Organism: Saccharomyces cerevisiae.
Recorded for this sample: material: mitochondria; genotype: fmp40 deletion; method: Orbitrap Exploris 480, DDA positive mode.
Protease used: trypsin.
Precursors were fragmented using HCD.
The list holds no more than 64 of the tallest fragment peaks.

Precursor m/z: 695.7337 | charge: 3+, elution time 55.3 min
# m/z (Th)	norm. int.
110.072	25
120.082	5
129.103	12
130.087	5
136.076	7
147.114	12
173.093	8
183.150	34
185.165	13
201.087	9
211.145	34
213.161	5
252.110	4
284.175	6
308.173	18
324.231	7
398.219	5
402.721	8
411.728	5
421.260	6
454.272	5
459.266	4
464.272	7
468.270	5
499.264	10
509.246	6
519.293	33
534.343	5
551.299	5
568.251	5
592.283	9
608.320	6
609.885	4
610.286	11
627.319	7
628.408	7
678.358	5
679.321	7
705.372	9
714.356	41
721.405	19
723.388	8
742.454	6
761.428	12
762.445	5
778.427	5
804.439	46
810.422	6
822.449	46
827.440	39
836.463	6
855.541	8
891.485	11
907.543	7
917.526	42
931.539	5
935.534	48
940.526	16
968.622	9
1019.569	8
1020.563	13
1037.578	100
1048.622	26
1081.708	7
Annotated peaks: y1 +K at 147.114 | y2 +H at 284.175 | y3 +N at 398.219 | y4 +T at 499.264 | y5 +Q at 627.319 | y6 +S at 714.356 | y7 +I at 827.440 | y8 +L at 940.526 | y9 +P at 1037.578 | y9^2+ at 519.293 | b2 +VI at 213.161 | b6 at 551.299 | b7 +G at 608.320 | b8 +I at 721.405 | b9 +T at 822.449 | b9^2+ at 411.728 | b10 +I at 935.534 | b10^2+ at 468.270 | b11 +I at 1048.622 | y1-H2O at 129.103 | y1-NH3 at 130.087 | y7-NH3 at 810.422 | y9-H2O at 1019.569 | y9-NH3 at 1020.563 | b9-H2O at 804.439 | b9-H2O^2+ at 402.721 | b10-H2O at 917.526 | b10-H2O^2+ at 459.266 | a2 at 185.165 | a10 at 907.543 | internal-IP-CO at 183.150 | internal-IP at 211.145 | internal-NH at 252.110 | internal-IIP at 324.231 | immonium H at 110.072
Rank 1: VIGGHSGITIIPLISQTNHK
Est. probability: 99%
Could also be: none in contention
Modified residues: none; Calculated monoisotopic mass: 2084.1742 Da; Error: +2.4 ppm; Share of listed intensity explained: 77%; Cleavages seen: 15 of 19; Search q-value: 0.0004